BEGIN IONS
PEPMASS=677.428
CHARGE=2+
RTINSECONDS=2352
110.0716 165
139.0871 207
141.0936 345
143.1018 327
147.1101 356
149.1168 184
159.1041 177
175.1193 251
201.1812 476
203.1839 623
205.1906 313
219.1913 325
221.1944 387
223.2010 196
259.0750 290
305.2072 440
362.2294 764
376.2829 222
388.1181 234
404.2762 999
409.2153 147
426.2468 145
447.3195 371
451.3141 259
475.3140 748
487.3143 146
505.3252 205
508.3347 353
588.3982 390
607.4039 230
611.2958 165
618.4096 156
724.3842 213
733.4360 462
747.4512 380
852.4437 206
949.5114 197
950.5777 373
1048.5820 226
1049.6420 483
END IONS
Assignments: 451.3141 = y1 +K[iTRAQ8plex]; 508.3347 = y2 +G; 607.4039 = y3 +V; 950.5777 = y6 +TLE; 404.2762 = b1 +[iTRAQ8plex]-V; 505.3252 = b2 +T; 618.4096 = b3 +L; 747.4512 = b4 +E; 487.3143 = b2-H2O; 376.2829 = a1
Putative IDs:
1. [iTRAQ8plex]-VTLEVGK[iTRAQ8plex], probability 0.99
Formula: C47[13C]14H108N14[15N]2O17; Backbone bonds with an ion: 6 of 6; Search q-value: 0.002

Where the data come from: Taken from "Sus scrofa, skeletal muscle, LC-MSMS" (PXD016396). The biological source of the sample is Sus scrofa domesticus. Sample details: run type: fraction series; strain: Duroc x Landrace x Large White crossbred; material: longissimus dorsi skeletal muscle; multiplexed diets: control (1.31% lysine), lysine deficiency (0.83% lysine), lysine rescue, pooled reference; fraction: 14. The protease used was trypsin. Fragmentation was carried out by HCD, with Orbitrap Fusion as the instrument.